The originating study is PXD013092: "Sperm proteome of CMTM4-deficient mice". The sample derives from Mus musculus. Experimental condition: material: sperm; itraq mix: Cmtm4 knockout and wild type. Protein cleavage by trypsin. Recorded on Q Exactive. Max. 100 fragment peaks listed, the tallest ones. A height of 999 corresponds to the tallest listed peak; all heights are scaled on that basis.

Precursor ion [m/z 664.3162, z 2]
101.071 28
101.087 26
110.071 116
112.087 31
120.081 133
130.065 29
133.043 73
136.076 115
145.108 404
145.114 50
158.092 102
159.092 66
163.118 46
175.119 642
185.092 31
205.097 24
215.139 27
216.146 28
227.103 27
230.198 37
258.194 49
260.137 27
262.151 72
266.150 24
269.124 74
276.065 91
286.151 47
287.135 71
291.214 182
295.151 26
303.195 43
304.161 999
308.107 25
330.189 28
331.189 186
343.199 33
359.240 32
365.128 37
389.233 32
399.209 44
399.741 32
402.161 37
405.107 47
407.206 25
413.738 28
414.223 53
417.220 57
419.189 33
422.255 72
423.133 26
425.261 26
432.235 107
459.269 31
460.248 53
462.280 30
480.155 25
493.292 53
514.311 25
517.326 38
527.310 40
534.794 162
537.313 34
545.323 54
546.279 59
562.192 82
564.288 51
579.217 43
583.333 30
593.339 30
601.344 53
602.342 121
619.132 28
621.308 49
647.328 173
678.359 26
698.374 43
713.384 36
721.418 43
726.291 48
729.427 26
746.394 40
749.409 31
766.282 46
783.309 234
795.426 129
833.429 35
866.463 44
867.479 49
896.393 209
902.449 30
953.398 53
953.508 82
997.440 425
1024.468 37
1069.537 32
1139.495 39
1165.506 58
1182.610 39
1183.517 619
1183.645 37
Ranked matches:
1. (itraq4)-WTLGFC(cam)DER - almost certain
Modifications: an iTRAQ 4-plex tag on the N-terminus and carbamidomethylation on C6
Mass error: +2.3 ppm
Cleavages seen: 8 of 8
Neutral mass: 1326.618 Da
Order not shown by the fragments: none
Marked peaks:
m/z 112.087: immonium R-NH3
m/z 120.081: immonium F
m/z 133.043: immonium C(cam)
m/z 145.108: tag ion
m/z 158.092: y1-NH3
m/z 159.092: immonium W
m/z 175.119: y1
m/z 205.097: int. GF
m/z 215.139: int. TL
m/z 276.065: int. C(cam)D
m/z 286.151: y2-H2O
m/z 287.135: y2-NH3
m/z 303.195: a1
m/z 304.161: y2
m/z 308.107: int. FC(cam)
m/z 331.189: b1
m/z 365.128: int. GFC(cam)
m/z 402.161: y3-NH3
m/z 405.107: int. C(cam)DE
m/z 414.223: b2-H2O
m/z 419.189: y3
m/z 423.133: int. FC(cam)D
m/z 432.235: b2
m/z 480.155: int. GFC(cam)D
m/z 517.326: a3
m/z 527.310: b3-H2O
m/z 545.323: b3
m/z 562.192: y4-NH3
m/z 579.217: y4
m/z 602.342: b4
m/z 721.418: a5
m/z 726.291: y5
m/z 749.409: b5
m/z 766.282: y6-NH3
m/z 783.309: y6
m/z 896.393: y7
m/z 997.440: y8
m/z 1024.468: b7